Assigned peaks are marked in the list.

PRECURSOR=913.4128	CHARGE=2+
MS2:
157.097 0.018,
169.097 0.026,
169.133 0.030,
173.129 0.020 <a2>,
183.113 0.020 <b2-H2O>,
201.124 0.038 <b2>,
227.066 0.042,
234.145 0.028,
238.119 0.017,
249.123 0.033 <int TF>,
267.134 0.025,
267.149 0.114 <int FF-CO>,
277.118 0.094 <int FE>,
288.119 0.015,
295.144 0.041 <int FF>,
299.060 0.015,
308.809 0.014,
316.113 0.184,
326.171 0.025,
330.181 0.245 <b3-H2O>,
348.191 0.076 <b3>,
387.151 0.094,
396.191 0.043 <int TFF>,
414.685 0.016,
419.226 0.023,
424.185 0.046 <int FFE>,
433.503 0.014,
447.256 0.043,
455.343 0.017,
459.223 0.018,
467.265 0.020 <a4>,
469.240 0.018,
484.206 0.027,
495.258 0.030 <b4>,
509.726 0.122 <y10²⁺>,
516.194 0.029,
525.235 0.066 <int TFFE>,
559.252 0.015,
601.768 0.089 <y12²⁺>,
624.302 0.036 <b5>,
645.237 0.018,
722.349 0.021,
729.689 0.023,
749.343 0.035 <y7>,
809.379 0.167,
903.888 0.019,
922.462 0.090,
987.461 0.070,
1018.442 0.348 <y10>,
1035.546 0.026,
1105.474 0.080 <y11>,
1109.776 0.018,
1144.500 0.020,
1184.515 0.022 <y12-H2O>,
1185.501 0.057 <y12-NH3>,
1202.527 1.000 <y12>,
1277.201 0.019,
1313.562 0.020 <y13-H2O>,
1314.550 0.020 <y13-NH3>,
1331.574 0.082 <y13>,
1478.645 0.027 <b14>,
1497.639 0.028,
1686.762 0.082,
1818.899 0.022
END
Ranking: {"VTFFEPSPGDENGTSNK": 0.99}
Molecular formula: C79H116N20O30 | Backbone bonds with an ion: 8 of 16 | Protein match: Double-stranded RNA-binding protein Staufen homolog 1 (Stau1, Q9Z108) | Observed mass: 1824.811 Da | Order not shown by the fragments: V1-T2, P8-D10, E11-T14, S15-K17

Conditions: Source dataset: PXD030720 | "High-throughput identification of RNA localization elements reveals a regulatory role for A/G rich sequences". Organism of origin: Mus musculus. Recorded for this sample: material: RNA pull-down eluate from differentiated neuronal cell lysate; extract: desthiobiotinylated RNA affinity purification. The digestion used trypsin. Instrument of acquisition: Q Exactive HF. Processing: isotope clusters collapsed and converted to charge 1; other peaks left as measured.